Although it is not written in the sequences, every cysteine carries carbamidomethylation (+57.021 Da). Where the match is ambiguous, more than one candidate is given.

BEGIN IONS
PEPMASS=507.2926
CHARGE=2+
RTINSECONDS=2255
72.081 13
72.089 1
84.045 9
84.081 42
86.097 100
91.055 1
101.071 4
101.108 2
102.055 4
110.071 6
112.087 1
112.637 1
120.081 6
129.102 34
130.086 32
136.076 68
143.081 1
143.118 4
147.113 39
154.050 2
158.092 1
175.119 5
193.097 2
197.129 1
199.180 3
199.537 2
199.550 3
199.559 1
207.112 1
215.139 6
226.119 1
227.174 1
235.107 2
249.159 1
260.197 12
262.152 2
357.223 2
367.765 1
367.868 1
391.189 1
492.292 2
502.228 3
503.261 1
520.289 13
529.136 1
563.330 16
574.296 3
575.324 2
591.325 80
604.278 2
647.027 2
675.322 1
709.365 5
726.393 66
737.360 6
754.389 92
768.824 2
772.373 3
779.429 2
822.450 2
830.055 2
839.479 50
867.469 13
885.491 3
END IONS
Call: RSLYAYLK, 95%
Calculated monoisotopic mass: 1012.5706 Da
Error: +0.1 ppm
Share of listed intensity explained: 85%
Peak labels:
84.08  imm(K-NH3)
86.10  imm(L/I)
101.11  imm(K)
112.09  imm(R-NH3)
129.10  y1-H2O
130.09  y1-NH3
136.08  imm(Y)
147.11  y1
207.11  internal-YA-CO
235.11  internal-YA
260.20  y2
357.22  b3
492.29  a4
503.26  b4-NH3
520.29  b4
563.33  a5
574.30  b5-NH3
591.33  b5
726.39  a6
737.36  b6-NH3
754.39  b6
839.48  a7
867.47  b7

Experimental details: The material is from Schistosoma mansoni. Recorded for this sample: material: esophageal fragment; time: adult, 45 days after mouse infection. Proteolytic enzyme: trypsin.